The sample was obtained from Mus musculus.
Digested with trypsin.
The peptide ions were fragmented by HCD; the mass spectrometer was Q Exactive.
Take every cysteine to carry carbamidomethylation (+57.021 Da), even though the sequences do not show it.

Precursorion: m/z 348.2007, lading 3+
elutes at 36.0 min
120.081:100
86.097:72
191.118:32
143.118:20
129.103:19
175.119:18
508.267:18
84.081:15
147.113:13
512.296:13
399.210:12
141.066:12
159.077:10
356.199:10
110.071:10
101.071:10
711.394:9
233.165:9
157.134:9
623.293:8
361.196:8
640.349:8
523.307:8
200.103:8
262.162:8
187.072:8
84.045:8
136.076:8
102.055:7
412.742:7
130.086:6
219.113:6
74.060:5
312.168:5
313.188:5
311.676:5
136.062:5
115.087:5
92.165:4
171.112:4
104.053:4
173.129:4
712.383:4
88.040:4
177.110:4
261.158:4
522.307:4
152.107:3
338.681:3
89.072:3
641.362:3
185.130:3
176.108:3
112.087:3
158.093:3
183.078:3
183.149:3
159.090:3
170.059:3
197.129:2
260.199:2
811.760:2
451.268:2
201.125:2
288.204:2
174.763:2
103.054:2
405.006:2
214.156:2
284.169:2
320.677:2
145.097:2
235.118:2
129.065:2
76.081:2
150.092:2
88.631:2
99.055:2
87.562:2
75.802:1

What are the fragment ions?
175.119 is y_1, 399.210 is y_3, 512.296 is y_4, 640.349 is y_5, 320.677 is y_5(2+), 711.394 is y_6, 356.199 is y_6(2+), 412.742 is y_7(2+), 219.113 is b_2, 158.093 is y_1-NH3, 311.676 is y_5-H2O(2+), 312.168 is y_5-NH3(2+), 191.118 is a_2, 157.134 is int(LA-CO), 185.130 is int(LA), 200.103 is int(AQ), 233.165 is int(FL-CO), 261.158 is int(FL), 313.188 is int(LAQ), 84.045 is imm(Q-NH3), 86.097 is imm(L/I), 101.071 is imm(Q), 110.071 is imm(H), 112.087 is imm(R-NH3), 120.081 is imm(F)

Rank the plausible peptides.
AFLAQIHSR
Confidence: very high
Other contenders: -

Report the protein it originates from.
Dystrobrevin alpha (Dtna, Q9D2N4), residues 672 to 680.